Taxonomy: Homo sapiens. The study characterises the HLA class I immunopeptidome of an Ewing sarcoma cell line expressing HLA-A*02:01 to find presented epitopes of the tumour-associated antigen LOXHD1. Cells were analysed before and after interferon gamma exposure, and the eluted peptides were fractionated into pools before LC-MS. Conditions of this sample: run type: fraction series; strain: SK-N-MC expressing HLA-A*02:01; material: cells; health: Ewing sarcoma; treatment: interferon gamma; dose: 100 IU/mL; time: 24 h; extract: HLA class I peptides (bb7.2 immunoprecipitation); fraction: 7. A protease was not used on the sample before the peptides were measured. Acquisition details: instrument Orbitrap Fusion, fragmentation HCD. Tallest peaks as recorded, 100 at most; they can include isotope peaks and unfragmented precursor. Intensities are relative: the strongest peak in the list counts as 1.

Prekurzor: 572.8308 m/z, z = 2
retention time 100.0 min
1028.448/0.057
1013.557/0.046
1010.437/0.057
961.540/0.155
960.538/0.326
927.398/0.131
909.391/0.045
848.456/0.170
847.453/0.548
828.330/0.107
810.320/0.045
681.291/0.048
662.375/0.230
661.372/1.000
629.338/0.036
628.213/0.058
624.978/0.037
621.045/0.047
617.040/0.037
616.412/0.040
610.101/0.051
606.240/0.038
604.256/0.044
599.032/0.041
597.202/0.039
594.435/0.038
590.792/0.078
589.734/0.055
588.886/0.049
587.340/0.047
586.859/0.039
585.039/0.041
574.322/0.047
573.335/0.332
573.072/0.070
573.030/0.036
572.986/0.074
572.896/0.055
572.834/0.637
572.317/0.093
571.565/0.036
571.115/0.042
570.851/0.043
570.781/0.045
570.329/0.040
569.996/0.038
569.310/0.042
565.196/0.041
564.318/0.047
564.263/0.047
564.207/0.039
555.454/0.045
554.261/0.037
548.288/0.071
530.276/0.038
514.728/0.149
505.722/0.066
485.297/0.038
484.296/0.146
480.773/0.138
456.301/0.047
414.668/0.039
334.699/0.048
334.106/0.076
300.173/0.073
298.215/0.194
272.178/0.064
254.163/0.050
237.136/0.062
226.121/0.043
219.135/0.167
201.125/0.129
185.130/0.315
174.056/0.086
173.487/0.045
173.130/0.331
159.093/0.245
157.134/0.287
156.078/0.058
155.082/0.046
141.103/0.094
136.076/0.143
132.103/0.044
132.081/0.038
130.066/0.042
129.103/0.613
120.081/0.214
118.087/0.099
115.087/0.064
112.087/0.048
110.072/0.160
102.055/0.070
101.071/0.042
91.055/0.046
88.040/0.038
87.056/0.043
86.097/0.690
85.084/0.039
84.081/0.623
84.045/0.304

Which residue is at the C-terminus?
Leucine or isoleucine (L/I).

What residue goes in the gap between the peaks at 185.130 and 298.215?
The gap is 113.085, which matches leucine or isoleucine (L/I), residue mass 113.084.

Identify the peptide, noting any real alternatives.
- ALLWPRFEL 95%

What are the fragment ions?
| m/z | ion |
|---|---|
| 84.045 | imm. E-H2O |
| 86.097 | imm. L/I |
| 102.055 | imm. E |
| 112.087 | imm. R-NH3 |
| 120.081 | imm. F |
| 132.103 | y1 |
| 157.134 | a2 |
| 159.093 | imm. W |
| 185.130 | b2 |
| 254.163 | internal PR |
| 272.178 | internal LW-CO |
| 298.215 | b3 |
| 300.173 | internal LW |
| 456.301 | a4 |
| 480.773 | y7++ |
| 484.296 | b4 |
| 485.297 | b4 isotope |
| 530.276 | internal PRFE |
| 564.318 | y4 |
| 572.834 | precursor++ |
| 661.372 | y5 |
| 662.375 | y5 isotope |
| 847.453 | y6 |
| 848.456 | y6 isotope |
| 960.538 | y7 |
| 961.540 | y7 isotope |
| 1013.557 | b8 |

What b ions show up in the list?
b2, b3, b4 and b8.